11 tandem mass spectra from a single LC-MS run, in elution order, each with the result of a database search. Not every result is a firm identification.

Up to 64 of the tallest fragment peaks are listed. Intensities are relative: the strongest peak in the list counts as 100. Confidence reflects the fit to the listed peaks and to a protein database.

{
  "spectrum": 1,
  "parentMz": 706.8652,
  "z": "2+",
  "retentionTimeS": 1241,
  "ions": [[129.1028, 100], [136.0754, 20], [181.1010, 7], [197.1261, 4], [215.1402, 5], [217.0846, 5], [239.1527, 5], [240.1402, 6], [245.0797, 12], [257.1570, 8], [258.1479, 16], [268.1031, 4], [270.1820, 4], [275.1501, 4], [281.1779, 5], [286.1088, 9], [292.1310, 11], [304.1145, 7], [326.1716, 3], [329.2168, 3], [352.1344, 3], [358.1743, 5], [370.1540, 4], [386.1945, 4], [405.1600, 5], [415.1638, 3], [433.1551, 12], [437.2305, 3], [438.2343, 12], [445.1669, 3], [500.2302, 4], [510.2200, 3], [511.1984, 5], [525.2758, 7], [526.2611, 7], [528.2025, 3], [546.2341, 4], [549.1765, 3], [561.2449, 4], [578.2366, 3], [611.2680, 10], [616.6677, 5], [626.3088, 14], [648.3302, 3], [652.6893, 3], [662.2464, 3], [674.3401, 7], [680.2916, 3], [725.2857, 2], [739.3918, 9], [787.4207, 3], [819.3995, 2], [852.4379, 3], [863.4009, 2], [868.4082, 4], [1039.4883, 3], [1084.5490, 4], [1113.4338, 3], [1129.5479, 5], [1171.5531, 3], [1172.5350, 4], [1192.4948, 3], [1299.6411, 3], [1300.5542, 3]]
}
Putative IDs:
* IKSTDEITSYQK | 99%
Formula: C61H101N15O23 | Monoisotopic mass: 1411.7195 Da
Peak assignments: 129.10: y1-H2O; 136.08: imm. Y; 258.15: y2-NH3; 304.11: int(STD); 329.22: b3; 433.16: int(STDE); 438.23: y3; 525.28: y4; 626.31: y5; 674.34: b6; 739.39: y6; 787.42: b7; 1171.55: y10; 1299.64: y11

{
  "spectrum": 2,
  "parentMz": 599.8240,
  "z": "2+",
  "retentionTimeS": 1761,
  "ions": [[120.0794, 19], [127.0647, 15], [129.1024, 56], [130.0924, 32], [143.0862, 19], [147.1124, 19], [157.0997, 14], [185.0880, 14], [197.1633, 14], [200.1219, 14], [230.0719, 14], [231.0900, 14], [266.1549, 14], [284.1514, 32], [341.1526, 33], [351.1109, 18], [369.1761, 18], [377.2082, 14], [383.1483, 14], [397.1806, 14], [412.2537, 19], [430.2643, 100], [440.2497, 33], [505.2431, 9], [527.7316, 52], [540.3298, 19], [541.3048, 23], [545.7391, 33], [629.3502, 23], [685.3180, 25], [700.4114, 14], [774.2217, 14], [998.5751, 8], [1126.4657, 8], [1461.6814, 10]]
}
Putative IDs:
* GVDNLAAQPSVK | 90%
Formula: C51H87N15O18 | Monoisotopic mass: 1197.6354 Da
Peak assignments: 129.10: a2; 147.11: y1; 157.10: b2; 412.25: y4-H2O; 430.26: y4; 541.30: y5-NH3; 629.35: y6; 700.41: y7

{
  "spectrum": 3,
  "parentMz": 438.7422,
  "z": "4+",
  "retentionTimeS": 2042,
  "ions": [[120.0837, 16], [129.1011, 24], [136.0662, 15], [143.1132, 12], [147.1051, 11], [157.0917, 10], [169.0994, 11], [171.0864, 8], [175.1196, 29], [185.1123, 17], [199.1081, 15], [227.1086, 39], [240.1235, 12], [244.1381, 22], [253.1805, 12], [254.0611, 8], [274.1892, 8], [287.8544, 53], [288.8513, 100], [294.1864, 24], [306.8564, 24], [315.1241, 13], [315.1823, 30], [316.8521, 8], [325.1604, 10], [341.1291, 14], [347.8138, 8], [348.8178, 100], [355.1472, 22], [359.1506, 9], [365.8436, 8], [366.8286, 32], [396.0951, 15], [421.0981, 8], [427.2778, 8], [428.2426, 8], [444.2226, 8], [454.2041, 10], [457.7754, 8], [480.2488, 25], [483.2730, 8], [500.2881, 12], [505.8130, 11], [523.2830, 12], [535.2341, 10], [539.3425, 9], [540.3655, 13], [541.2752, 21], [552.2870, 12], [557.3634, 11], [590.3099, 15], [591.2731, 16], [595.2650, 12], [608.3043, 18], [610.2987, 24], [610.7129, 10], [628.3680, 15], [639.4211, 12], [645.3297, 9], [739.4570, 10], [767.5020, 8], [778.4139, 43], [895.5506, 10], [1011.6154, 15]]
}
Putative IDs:
* SRAPESNPEQVILRR | 90%
Formula: C73H126N26O24 | Monoisotopic mass: 1750.9438 Da
Peak assignments: 175.12: y1; 244.14: b2; 315.18: b3; 427.28: y3-NH3; 505.81: y8²⁺; 540.37: y4-NH3; 541.28: b5; 610.30: b6-H2O; 639.42: y5-NH3; 767.50: y6-NH3; 895.55: y7-H2O

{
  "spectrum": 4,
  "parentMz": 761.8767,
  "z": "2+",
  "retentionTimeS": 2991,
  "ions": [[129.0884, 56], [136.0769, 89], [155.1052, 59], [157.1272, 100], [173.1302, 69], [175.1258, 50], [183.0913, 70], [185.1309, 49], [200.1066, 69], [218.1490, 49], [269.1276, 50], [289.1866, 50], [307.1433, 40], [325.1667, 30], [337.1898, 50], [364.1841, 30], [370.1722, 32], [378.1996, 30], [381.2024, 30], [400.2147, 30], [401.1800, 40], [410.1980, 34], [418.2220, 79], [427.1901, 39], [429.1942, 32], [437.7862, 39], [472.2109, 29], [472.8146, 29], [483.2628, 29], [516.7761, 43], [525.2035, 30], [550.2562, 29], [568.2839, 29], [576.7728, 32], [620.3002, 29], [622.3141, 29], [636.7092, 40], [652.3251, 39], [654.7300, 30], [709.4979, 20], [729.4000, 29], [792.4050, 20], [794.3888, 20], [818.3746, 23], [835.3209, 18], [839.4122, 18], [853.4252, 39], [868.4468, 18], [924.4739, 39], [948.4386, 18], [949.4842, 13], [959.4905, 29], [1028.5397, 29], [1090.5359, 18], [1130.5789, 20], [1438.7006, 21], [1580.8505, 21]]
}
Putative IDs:
* QASIADVDAAYEAAK | 90%
Formula: C65H103N17O25 | Monoisotopic mass: 1521.7311 Da
Peak assignments: 136.08: imm. Y; 200.11: b2; 218.15: y2; 269.13: b3-H2O; 289.19: y3; 400.21: b4; 418.22: y4; 568.28: b6-H2O; 652.33: y6

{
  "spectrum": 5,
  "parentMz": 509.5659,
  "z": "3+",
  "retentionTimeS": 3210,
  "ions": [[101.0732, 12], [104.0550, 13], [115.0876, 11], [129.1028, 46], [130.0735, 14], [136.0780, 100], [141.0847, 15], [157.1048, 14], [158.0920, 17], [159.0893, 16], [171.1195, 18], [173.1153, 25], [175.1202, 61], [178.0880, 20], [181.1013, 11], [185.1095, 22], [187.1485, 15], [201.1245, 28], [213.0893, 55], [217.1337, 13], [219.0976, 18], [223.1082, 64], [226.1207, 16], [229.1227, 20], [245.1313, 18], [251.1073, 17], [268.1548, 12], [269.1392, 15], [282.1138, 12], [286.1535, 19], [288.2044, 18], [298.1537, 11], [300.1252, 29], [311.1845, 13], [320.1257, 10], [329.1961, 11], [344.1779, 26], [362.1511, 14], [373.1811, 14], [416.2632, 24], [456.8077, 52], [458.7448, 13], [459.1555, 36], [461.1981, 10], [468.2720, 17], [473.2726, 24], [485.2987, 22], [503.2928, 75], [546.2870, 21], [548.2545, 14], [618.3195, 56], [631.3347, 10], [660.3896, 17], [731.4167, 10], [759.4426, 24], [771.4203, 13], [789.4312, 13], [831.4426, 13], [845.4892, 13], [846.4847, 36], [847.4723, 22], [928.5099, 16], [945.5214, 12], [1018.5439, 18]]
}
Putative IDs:
* YSSPDMDLDSLQR | 99%
Formula: C63H99N17O25S | Monoisotopic mass: 1525.6719 Da
Peak assignments: 104.06: imm. M; 136.08: imm. Y; 158.09: y1-NH3; 175.12: y1; 223.11: a2; 251.11: b2; 286.15: y2-NH3; 320.13: b3-H2O; 416.26: y3; 459.16: int(PDMD); 503.29: y4; 618.32: y5; 731.42: y6

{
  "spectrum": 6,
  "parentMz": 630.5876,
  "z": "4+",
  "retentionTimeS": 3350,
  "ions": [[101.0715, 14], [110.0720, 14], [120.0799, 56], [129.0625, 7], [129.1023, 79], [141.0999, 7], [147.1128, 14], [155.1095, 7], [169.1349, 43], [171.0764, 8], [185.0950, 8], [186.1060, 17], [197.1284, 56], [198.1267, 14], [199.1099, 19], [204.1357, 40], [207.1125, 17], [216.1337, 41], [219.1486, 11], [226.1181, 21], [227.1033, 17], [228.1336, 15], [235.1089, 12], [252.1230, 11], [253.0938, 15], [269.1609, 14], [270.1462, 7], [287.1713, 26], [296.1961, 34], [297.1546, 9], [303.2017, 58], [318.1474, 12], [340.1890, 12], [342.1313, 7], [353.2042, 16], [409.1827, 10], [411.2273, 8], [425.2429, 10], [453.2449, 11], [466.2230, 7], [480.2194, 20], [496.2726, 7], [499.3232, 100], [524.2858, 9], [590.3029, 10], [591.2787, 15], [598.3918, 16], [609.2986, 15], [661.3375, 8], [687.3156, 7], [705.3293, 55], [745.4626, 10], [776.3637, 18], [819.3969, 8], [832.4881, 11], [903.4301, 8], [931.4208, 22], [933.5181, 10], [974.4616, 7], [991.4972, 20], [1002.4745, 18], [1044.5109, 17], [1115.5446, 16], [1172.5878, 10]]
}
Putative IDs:
* SKAPQAGVHDPELAGQTSFVPVVGK | 90%
Formula: C112H179N31O35 | Monoisotopic mass: 2518.3180 Da
Peak assignments: 101.07: imm. Q; 110.07: imm. H; 120.08: imm. F; 129.10: y1-H2O; 147.11: y1; 198.13: b2-H2O; 199.11: b2-NH3; 204.14: y2; 216.13: b2; 228.13: int(AGV); 269.16: b3-H2O; 270.15: b3-NH3; 287.17: b3; 296.20: int(VPV); 297.15: int(APQ); 303.20: y3; 340.19: int(PEL); 342.13: int(DPE); 409.18: int(GVHD); 453.24: int(PQAGV); 499.32: y5; 590.30: int(PQAGVH); 598.39: y6; 609.30: b12²⁺; 745.46: y7; 832.49: y8; 974.46: b10-NH3; 991.50: b10

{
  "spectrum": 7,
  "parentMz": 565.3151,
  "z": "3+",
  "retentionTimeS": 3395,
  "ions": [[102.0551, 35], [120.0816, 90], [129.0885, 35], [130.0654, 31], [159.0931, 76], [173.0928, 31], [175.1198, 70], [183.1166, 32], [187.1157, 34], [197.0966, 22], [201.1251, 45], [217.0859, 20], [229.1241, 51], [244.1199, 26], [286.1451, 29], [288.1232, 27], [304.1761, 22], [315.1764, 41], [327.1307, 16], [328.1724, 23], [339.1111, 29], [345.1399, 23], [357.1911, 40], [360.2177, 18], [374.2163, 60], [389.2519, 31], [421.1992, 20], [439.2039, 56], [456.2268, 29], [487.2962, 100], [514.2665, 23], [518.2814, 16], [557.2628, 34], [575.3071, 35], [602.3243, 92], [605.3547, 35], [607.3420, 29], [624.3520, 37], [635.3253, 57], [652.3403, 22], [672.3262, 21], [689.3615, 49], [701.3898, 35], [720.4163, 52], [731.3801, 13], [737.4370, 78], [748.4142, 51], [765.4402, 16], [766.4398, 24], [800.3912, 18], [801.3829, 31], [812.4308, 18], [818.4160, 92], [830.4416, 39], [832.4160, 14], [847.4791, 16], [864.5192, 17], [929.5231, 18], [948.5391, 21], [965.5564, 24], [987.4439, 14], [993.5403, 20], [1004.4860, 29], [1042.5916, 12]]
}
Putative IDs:
* QNGRPVLVEVDLAGAR | 99%
Formula: C72H124N24O23 | Monoisotopic mass: 1692.9271 Da
Peak assignments: 102.06: imm. E; 175.12: y1; 328.17: int(NGR); 357.19: y4-NH3; 374.22: y4; 439.20: b4-NH3; 456.23: b4; 487.30: y5; 602.32: y6; 635.33: b6-NH3; 652.34: b6; 701.39: y7; 748.41: b7-NH3; 765.44: b7; 812.43: y8-H2O; 830.44: y8; 847.48: b8-NH3; 864.52: b8; 929.52: y9; 965.56: a9; 993.54: b9; 1042.59: y10

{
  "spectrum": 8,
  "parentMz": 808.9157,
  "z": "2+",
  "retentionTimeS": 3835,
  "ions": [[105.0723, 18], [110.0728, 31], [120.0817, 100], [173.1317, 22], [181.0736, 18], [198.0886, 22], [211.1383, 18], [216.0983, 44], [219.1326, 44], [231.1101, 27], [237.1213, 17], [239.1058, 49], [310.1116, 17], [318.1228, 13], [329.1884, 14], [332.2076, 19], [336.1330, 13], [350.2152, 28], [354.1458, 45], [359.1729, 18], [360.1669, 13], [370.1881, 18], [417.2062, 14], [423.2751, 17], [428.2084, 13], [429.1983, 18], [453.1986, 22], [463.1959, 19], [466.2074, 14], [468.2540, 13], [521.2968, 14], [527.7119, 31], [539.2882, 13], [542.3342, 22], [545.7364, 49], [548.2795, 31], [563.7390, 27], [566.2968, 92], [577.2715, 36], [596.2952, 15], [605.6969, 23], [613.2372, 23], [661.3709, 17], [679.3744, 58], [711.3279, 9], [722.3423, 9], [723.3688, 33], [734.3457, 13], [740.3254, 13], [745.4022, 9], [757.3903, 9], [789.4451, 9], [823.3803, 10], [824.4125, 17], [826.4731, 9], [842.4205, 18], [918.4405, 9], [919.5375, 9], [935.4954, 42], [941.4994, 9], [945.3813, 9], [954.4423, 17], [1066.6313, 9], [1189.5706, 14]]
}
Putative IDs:
* LVHTDIQQFTSQSI | 90%
Formula: C71H113N19O24 | Monoisotopic mass: 1615.8206 Da
Peak assignments: 110.07: imm. H; 120.08: imm. F; 219.13: y2; 329.19: y3-H2O; 332.21: b3-H2O; 350.22: b3; 417.21: y4-NH3; 468.25: b8²⁺; 548.28: b5-H2O; 566.30: b5; 661.37: b6-H2O; 679.37: b6; 935.50: b8

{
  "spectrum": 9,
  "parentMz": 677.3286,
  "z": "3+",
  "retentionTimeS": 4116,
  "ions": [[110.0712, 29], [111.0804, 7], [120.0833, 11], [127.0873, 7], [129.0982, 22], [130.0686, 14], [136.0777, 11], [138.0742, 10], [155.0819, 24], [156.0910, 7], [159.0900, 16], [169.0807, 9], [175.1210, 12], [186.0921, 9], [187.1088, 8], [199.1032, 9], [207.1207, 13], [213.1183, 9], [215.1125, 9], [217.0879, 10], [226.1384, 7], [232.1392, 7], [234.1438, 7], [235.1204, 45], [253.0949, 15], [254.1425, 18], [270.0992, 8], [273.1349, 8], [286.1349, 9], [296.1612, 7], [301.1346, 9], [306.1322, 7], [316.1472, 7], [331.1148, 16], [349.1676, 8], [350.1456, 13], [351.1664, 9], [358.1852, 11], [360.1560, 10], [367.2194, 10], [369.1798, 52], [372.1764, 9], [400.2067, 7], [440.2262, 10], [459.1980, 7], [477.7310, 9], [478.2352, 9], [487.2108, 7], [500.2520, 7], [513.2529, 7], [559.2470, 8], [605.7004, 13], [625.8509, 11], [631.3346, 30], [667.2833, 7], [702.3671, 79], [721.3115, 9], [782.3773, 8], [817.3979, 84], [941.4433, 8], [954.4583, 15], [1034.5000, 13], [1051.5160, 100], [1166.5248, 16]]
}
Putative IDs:
* (pyro)-QALVDTPGVDPHDAGGWVGR | 90%
Formula: C89H132N26O29 | Monoisotopic mass: 2028.9654 Da
Peak assignments: 110.07: imm. H; 155.08: a2; 159.09: imm. W; 175.12: y1; 215.11: y2-NH3; 232.14: y2; 235.12: int(PH); 253.09: int(HD); 296.16: b3; 350.15: int(DPH); 369.18: int(PGVD); 477.73: y9²⁺; 478.24: y9²⁺+i; 500.25: y4-NH3; 631.33: y6; 702.37: y7; 817.40: y8; 954.46: y9; 1034.50: y10-NH3; 1051.52: y10; 1166.52: y11

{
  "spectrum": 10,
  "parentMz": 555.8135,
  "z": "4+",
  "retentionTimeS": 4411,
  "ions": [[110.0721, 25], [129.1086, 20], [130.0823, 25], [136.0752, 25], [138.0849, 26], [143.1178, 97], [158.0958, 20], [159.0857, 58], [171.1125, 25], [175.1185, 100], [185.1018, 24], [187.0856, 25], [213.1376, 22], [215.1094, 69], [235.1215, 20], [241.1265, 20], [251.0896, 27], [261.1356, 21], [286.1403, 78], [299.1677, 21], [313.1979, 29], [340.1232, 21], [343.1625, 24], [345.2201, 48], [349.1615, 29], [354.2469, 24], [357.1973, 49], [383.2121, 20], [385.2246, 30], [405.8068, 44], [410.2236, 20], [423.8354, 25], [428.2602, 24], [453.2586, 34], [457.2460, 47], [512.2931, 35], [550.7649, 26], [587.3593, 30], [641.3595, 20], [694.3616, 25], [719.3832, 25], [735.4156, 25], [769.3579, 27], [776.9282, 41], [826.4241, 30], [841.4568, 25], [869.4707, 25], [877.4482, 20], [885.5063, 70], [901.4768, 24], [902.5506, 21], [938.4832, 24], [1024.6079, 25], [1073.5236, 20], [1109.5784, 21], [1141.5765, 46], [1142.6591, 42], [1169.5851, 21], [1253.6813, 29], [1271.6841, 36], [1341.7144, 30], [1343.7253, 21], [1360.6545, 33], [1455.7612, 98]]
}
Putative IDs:
* GLVDAVIPPSETRGQIIEGLR | 90%
Formula: C97H166N28O31 | Monoisotopic mass: 2219.2274 Da
Peak assignments: 143.12: a2; 171.11: b2; 175.12: y1; 286.14: int(VDA); 299.17: int(GQI); 345.22: y3; 457.25: y4-NH3; 587.36: y5; 719.38: y13-H2O²⁺; 776.93: y14²⁺; 885.51: y8; 1024.61: y9-NH3; 1142.66: y10; 1253.68: y11-H2O; 1271.68: y11; 1341.71: y12-NH3

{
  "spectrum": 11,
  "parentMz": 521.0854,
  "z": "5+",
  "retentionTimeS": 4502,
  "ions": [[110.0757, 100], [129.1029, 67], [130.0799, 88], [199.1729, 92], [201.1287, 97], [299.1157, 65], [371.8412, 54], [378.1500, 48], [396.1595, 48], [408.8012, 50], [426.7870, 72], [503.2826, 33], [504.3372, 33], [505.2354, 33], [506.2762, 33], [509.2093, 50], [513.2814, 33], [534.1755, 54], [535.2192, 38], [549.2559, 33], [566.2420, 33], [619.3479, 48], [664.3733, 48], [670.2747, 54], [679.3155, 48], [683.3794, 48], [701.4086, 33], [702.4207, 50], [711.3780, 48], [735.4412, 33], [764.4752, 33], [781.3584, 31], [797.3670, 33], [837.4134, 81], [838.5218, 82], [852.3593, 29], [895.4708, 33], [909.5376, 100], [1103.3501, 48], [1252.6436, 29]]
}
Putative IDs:
* VVITHNGSSVELIDDLAHAVRVEK | 60%
* something else | 40%
Peak assignments: 129.10: y1-H2O; 664.37: b6; 683.38: y12²⁺; 895.47: b9; 909.54: y8; 1252.64: y11

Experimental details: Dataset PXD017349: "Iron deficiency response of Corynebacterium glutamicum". Species sampled: Corynebacterium glutamicum ATCC 13032. The study examines how the soil bacterium Corynebacterium glutamicum adjusts its proteome to iron limitation during growth in glucose minimal medium. Wild-type cells were grown with regular (36 µM) or low (1 µM) iron in biological triplicates, with technical replicates, and harvested in late exponential phase. They were analysed by shotgun nanoLC-MS/MS and SWATH-MS quantification. Sample details: strain: ATCC 13032; genotype: wild type; material: cells; medium: glucose minimal medium; time: late exponential phase; treatment: regular iron; dose: 36 µM iron. Peptides were produced with trypsin as the protease. The mass spectrometer used for acquisition was TripleTOF 6600.